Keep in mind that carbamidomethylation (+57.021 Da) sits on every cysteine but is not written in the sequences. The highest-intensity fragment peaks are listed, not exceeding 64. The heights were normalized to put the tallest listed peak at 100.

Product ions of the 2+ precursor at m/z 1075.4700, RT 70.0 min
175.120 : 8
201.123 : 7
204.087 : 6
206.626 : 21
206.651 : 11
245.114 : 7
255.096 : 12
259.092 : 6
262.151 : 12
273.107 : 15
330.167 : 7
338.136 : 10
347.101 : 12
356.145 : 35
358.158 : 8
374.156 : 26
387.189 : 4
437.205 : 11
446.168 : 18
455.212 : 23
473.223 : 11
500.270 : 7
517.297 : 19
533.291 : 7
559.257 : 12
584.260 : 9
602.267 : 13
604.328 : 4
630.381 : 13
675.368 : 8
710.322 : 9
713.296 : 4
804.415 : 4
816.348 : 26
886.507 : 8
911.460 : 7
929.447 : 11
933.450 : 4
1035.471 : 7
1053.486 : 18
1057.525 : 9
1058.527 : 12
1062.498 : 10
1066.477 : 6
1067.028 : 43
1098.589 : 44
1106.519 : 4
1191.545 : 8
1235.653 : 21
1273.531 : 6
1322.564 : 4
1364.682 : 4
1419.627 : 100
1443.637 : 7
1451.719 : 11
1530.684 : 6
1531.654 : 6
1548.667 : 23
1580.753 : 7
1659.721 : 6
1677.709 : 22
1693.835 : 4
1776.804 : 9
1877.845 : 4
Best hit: [+42.0106]-TETVEEPMEEEEAAKEEK
Conf.: confident
Mods: acetylation on the N-terminus
Monoisotopic mass: 2148.9256 Da
Error: -0.1 ppm
Source protein: Endoplasmin (HSP90B1, P14625)
Residues: 286-303
Protein's organism: Homo sapiens
Order not fixed by the main ion series: T1-E2, K15-K18
Annotated peaks:
201.123: internal TV
245.114: a2
255.096: b2-H2O
259.092: internal EE
273.107: b2
330.167: internal ETV
356.145: b3-H2O
358.158: internal VEE
374.156: b3
387.189: y3-H2O
455.212: b4-H2O
473.223: b4
533.291: y4
584.260: b5-H2O
602.267: b5
604.328: y5
675.368: y6
710.322: y12 2+
713.296: b6-H2O
804.415: y7
933.450: y8
1062.498: y9
1066.477: p-H2O 2+
1191.545: y10
1322.564: y11
1419.627: y12
1530.684: y13-H2O
1531.654: y13-NH3
1548.667: y13
1659.721: y14-H2O
1677.709: y14
1776.804: y15
1877.845: y16
Looks chimeric with: EAEKLESEHPDQAQAILSR, 2+, precursor 1076.04. Ions: y1 175.120, y2 262.151, y8 886.507, b9 1053.486, y10 1098.589, y11 1235.653, y12 1364.682, y13 1451.719

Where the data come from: Organism(s): Homo sapiens. Sample details: strain: OVISE; material: cultured cells; genotype: ARID1A mutant with tet-inducible wild-type ARID1A; treatment: doxycycline (ARID1A induction); dose: 1 µg/ml; time: 96 h; medium: RPMI 1640 with 10% fetal calf serum. The digesting enzyme was trypsin. Precursors were fragmented using HCD.